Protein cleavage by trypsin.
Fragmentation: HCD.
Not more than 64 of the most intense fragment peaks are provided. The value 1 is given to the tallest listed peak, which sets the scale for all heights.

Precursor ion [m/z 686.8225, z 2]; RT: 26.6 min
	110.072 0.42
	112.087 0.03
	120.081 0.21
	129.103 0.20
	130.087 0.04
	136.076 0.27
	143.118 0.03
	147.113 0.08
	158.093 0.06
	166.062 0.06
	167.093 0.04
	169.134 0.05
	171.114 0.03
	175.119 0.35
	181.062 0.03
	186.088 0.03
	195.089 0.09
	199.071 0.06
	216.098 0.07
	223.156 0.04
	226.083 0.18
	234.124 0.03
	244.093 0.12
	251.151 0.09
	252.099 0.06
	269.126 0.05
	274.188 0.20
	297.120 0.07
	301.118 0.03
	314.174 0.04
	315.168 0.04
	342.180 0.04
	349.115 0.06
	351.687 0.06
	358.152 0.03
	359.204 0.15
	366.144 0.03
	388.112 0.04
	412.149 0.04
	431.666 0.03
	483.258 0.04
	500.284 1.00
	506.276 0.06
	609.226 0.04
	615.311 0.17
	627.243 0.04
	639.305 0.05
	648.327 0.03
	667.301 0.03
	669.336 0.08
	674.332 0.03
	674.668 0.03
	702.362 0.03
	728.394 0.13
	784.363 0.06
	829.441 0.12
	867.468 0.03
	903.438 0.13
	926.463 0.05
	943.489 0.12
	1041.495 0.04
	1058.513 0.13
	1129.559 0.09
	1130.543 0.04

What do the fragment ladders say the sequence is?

Precursor m/z 686.8225 at 2+ works out to 1371.630 Da neutral mass.

Stepping through the y ions from the C-terminus, beginning from water plus a proton (19.018):
y1 175.119: +156.101 = R
y2 274.188: +99.069 = V
y4 500.284: +226.096 = a gap that could be E + P
y5 615.311: +115.027 = D
y6 728.394: +113.083 = L/I
y7 829.441: +101.047 = T
y8 943.489: +114.048 = N
y9 1058.513: +115.024 = D
y10 1129.559: +71.046 = A
Step from the last y ion to MH+: 243.08 = a gap that could be D + Q, or E + N

From these steps alone: (243.08 Da)ADNTLD(226.096 Da)VR. Any L could be I.

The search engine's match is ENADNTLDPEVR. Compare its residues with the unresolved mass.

Gap 243.08 -> EN (243.086)
Gap 226.096 -> PE (226.095)
Peptide mass: 1371.627 Da (calculated).

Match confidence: 0.99
Annotation:
- y1+, 175.12
- y2+, 274.19
- y4+, 500.28
- y5+, 615.31
- y6+, 728.39
- y7+, 829.44
- y8+, 943.49
- y9+, 1058.51
- y10+, 1129.56
- b2+, 244.09
- y1-NH3+, 158.09
- y4-NH3+, 483.26
- y8-NH3+, 926.46
- y9-NH3+, 1041.50
- b2-H2O+, 226.08
- b3-H2O+, 297.12
- b4-H2O+, 412.15
- b6-H2O+, 627.24
- a2+, 216.10
- internal NA, 186.09
- R-NH3 immonium, 112.09